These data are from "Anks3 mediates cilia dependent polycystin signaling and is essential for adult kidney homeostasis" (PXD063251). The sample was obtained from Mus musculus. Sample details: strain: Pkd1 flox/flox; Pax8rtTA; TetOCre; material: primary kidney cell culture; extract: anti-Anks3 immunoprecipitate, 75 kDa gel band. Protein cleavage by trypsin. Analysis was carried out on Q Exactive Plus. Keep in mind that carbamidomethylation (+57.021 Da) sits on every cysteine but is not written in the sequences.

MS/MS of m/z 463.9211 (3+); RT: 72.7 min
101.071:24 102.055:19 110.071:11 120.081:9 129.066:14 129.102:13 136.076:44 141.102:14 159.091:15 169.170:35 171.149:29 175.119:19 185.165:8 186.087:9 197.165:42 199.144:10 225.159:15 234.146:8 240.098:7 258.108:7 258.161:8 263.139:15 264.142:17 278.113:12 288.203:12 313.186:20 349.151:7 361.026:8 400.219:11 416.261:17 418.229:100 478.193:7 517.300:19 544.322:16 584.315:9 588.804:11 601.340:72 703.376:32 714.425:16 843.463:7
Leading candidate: VVYGGAEIGQQIR
How sure: 0.99
Lower-ranked matches: none
Elemental formula: C61H100N18O19 | Calculated monoisotopic mass: 1388.7412 Da | Precursor mass error: +0.2 ppm | Share of listed intensity explained: 44% | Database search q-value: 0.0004 | Source protein: ATP-dependent RNA helicase DDX3X (Ddx3x, Q62167) | Measured neutral mass: 1388.741 Da | Cleavage: one end was not made by the enzyme
Ion assignments:
* 101.07 = immonium Q
* 102.06 = immonium E
* 136.08 = immonium Y
* 171.15 = a2
* 175.12 = y1
* 186.09 = int(GGA)
* 199.14 = b2
* 240.10 = int(GAE-18)
* 258.11 = int(GAE)
* 278.11 = int(YGG)
* 288.20 = y2
* 349.15 = int(YGGA)
* 416.26 = y3
* 544.32 = y4
* 584.32 = y5-17
* 601.34 = y5
* 714.43 = y6
* 843.46 = y7